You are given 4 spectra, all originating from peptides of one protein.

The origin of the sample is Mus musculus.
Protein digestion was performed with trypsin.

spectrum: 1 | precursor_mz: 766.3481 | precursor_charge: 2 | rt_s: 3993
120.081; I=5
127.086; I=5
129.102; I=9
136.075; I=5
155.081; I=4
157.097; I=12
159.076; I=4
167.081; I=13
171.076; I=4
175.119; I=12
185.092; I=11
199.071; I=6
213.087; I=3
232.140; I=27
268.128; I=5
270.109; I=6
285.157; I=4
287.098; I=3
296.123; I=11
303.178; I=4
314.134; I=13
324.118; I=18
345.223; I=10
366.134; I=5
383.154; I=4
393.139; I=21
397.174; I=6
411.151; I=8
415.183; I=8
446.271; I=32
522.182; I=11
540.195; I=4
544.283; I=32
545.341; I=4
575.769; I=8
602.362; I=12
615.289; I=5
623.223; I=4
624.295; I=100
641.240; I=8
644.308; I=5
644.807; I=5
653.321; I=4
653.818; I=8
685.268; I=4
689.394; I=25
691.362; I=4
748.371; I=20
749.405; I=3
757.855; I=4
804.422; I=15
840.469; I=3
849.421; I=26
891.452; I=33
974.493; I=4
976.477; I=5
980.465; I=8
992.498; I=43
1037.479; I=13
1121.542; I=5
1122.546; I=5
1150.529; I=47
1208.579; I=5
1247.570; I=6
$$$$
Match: (-17.03)-QDPSETSDSGVTLGR, probability 0.99
Fragment assignments:
- y(1), 175.119
- y(2), 232.140
- y(3), 345.223
- y(4), 446.271
- y(5), 545.341
- y(6), 602.362
- y(7), 689.394
- y(8), 804.422
- y(9), 891.452
- y(10), 992.498
- y(11), 1121.542
- y(12), 1208.579
- y(13)++, 653.321
- b(3), 324.118
- b(4), 411.151
- b(5), 540.195
- b(6), 641.240
- y(10)-H2O, 974.493
- y(13)-H2O++, 644.308
- y(13)-NH3++, 644.807
- b(4)-H2O, 393.139
- b(5)-H2O, 522.182
- a(2), 199.071
- a(3), 296.123
- a(4), 383.154
- int(GV-CO), 129.102
- int(GV), 157.097
- int(PS-H2O), 167.081
- int(PS), 185.092
- int(DP), 213.087
- int(PSE), 314.134
- int(PSET), 415.183
- y(11) isotope, 1122.546

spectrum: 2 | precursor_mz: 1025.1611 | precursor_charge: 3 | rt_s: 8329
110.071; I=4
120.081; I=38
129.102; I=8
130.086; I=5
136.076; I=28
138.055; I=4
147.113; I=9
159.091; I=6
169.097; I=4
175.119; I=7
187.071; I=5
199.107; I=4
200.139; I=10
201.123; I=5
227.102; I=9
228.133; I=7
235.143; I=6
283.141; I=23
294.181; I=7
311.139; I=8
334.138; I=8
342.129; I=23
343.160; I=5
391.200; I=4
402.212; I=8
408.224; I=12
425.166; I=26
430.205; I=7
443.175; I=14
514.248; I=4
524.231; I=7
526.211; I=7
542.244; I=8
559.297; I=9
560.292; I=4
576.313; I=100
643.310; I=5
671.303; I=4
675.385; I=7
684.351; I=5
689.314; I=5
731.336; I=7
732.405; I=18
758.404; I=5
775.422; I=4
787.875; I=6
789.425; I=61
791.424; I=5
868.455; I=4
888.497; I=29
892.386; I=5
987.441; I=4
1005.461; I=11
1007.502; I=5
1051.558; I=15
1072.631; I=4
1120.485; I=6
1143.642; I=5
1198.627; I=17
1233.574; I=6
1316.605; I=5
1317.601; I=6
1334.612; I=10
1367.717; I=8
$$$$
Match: GEFAGDDSLLDLTPEDTVFYVGGVPANFK, probability 0.99
Fragment assignments:
- y(1), 147.113
- y(2), 294.181
- y(3), 408.224
- y(5), 576.313
- y(6), 675.385
- y(7), 732.405
- y(8), 789.425
- y(9), 888.497
- y(10), 1051.558
- y(11), 1198.627
- b(2), 187.071
- b(3), 334.138
- b(10), 1005.461
- b(11), 1120.485
- b(12), 1233.574
- b(13), 1334.612
- y(1)-H2O, 129.102
- y(1)-NH3, 130.086
- y(3)-NH3, 391.200
- b(10)-H2O, 987.441
- b(13)-H2O, 1316.605
- int(PA), 169.097
- int(TP), 199.107
- int(SL), 201.123
- int(PE), 227.102
- int(PAN), 283.141
- int(FY), 311.139
- int(PED), 342.129
- int(TPED), 443.175
- int(PEDTV), 542.244
- int(PEDTVF), 689.314
- F immonium, 120.081
- Y immonium, 136.076
- b(13)-H2O isotope, 1317.601

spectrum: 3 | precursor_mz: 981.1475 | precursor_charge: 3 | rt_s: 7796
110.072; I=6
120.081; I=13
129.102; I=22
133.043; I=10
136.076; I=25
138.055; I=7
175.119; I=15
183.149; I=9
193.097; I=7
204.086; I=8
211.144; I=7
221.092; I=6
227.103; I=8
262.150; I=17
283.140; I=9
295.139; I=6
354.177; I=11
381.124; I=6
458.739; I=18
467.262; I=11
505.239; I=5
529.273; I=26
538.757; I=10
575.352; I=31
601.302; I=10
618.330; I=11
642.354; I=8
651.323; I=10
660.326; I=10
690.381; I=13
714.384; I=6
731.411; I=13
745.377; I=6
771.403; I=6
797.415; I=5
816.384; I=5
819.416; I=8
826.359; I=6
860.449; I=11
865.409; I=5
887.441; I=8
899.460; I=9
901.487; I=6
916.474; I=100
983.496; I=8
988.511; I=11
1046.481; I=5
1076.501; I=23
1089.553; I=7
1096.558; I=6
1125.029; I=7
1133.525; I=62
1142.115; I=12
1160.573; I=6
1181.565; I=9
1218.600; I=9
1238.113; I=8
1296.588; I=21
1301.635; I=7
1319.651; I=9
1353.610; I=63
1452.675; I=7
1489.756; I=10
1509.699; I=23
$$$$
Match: KDFNLLEQTETLGVGYGC(+57.02)PEDSLISR, probability 0.99
Fragment assignments:
- y(1), 175.119
- y(2), 262.150
- y(5), 575.352
- y(6), 690.381
- y(7), 819.416
- y(8), 916.474
- y(8)++, 458.739
- y(9), 1076.501
- y(9)++, 538.757
- y(10), 1133.525
- y(11), 1296.588
- y(12), 1353.610
- y(13), 1452.675
- y(14), 1509.699
- b(4), 505.239
- b(5), 618.330
- b(6), 731.411
- b(7), 860.449
- b(8), 988.511
- b(9), 1089.553
- b(10), 1218.600
- b(11), 1319.651
- b(11)++, 660.326
- b(13), 1489.756
- b(13)++, 745.377
- b(2)-NH3, 227.103
- b(5)-NH3, 601.302
- b(6)-NH3, 714.384
- b(11)-H2O, 1301.635
- b(11)-H2O++, 651.323
- int(GY-CO), 193.097
- int(GY), 221.092
- int(YGC(+57.02)), 381.124
- F immonium, 120.081
- C(cam) immonium, 133.043
- Y immonium, 136.076

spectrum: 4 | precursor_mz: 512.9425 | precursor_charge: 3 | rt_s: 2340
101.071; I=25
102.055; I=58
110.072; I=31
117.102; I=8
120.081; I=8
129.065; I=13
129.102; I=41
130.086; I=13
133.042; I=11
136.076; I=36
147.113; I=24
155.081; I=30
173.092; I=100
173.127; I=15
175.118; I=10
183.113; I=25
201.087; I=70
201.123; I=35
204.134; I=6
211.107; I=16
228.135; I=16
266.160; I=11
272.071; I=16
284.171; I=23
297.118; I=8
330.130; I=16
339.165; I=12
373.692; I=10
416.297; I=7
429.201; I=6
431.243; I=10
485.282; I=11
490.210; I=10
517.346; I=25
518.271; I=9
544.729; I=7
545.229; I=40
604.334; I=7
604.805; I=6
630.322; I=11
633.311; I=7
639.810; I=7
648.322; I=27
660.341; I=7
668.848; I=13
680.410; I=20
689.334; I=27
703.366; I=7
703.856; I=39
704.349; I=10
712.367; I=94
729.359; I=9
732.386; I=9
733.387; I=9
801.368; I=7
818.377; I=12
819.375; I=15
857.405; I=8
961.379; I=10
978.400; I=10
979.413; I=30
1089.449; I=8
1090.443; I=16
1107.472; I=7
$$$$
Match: LSERENQYTLRK, probability 0.99
Fragment assignments:
- y(1), 147.113
- y(3), 416.297
- y(4), 517.346
- y(5), 680.410
- y(9)++, 604.334
- y(10)++, 668.848
- y(11)++, 712.367
- b(2), 201.123
- b(6), 729.359
- b(7), 857.405
- b(7)++, 429.201
- y(1)-H2O, 129.102
- y(1)-NH3, 130.086
- y(10)-NH3++, 660.341
- y(11)-H2O++, 703.366
- y(11)-NH3++, 703.856
- b(2)-H2O, 183.113
- a(2), 173.127
- Q immonium, 101.071
- E immonium, 102.055
- Y immonium, 136.076

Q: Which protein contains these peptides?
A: Laminin subunit alpha-4 (Lama4, P97927).